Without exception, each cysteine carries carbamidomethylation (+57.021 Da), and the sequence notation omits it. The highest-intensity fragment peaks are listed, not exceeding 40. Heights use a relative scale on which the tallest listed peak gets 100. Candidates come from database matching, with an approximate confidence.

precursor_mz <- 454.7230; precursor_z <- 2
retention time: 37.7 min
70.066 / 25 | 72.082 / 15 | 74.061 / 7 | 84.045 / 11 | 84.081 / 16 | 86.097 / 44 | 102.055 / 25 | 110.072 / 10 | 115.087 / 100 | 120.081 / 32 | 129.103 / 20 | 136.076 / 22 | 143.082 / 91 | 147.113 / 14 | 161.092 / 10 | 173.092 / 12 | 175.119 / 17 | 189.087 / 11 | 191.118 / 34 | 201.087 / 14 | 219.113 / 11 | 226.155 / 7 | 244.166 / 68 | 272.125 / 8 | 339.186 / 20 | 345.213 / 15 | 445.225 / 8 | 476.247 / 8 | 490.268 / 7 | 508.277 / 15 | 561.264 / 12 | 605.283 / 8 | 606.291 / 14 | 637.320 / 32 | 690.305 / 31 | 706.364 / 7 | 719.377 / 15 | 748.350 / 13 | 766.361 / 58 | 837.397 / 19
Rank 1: AAEQ(deam)YTPK
Reliability: 99%
Calculated mass: 907.4287 Da; Taxon: Homo sapiens; Observed mass: 907.431 Da; Stretches of unproven order: none
Labelled peaks:
y1: 147.113
y2: 244.166
y3: 345.213
y4: 508.277
y5: 637.320
y6: 766.361
y7: 837.397
b2: 143.082
b3: 272.125
y1-H2O: 129.103
y2-H2O: 226.155
y4-H2O: 490.268
y6-H2O: 748.350
a2: 115.087
AE-CO internal: 173.092
AE internal: 201.087
imm P: 70.066
imm T: 74.061
imm E-H2O: 84.045
imm K-NH3: 84.081
imm E: 102.055
imm Y: 136.076

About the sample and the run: The sample derives from Homo sapiens. Experimental condition: material: glioblastoma cell line cells. Fragmentation by HCD.